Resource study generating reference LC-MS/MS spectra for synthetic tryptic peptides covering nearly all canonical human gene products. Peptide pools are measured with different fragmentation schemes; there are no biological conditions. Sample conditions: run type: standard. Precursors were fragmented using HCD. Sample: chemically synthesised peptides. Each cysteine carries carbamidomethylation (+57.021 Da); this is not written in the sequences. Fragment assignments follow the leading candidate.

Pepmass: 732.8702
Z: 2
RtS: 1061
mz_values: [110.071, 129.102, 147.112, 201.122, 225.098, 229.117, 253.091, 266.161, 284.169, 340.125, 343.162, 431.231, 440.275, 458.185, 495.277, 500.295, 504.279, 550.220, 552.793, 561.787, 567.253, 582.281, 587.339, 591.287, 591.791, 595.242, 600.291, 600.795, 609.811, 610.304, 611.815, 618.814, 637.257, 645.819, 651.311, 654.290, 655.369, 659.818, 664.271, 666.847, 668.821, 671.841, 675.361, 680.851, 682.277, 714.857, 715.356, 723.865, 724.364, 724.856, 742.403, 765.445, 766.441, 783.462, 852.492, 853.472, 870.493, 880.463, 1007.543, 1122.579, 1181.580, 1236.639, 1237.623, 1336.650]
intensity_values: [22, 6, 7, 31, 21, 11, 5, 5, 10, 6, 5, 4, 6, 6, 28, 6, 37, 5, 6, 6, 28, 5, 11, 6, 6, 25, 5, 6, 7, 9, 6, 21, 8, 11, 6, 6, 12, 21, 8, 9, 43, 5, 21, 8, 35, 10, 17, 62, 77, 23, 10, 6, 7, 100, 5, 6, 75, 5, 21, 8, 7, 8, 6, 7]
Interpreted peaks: 110.071 -> immonium H, 129.102 -> y1-H2O, 147.112 -> y1, 201.122 -> a2, 225.098 -> internal HS, 229.117 -> b2, 253.091 -> internal DH, 266.161 -> y2-H2O, 284.169 -> y2, 340.125 -> internal DHS, 343.162 -> b3, 431.231 -> internal SPVF, 440.275 -> y3, 458.185 -> b4, 495.277 -> y8-H2O^2, 500.295 -> internal PVFR, 504.279 -> y8^2, 552.793 -> y9-H2O^2, 561.787 -> y9^2, 567.253 -> a5, 582.281 -> b10-H2O^2, 587.339 -> y4, 591.287 -> b10^2, 591.791 -> b10^2 13C, 595.242 -> b5, 609.811 -> y10-H2O^2, 610.304 -> y10-NH3^2, 618.814 -> y10^2, 651.311 -> b11-NH3^2, 659.818 -> b11^2, 664.271 -> b6-H2O, 666.847 -> y11-NH3^2, 675.361 -> y11^2, 682.277 -> b6, 723.865 -> precursor-H2O^2, 724.364 -> precursor-NH3^2, 766.441 -> y6-NH3, 783.462 -> y6, 852.492 -> y7-H2O, 853.472 -> y7-NH3, 870.493 -> y7, 1007.543 -> y8, 1122.579 -> y9, 1181.580 -> b10, 1236.639 -> y10
Call: DINDHSPVFRHK [99%]
Modifications: none | Precursor error: -0.8 ppm | Matched intensity: 80% | Neutral mass: 1463.726 Da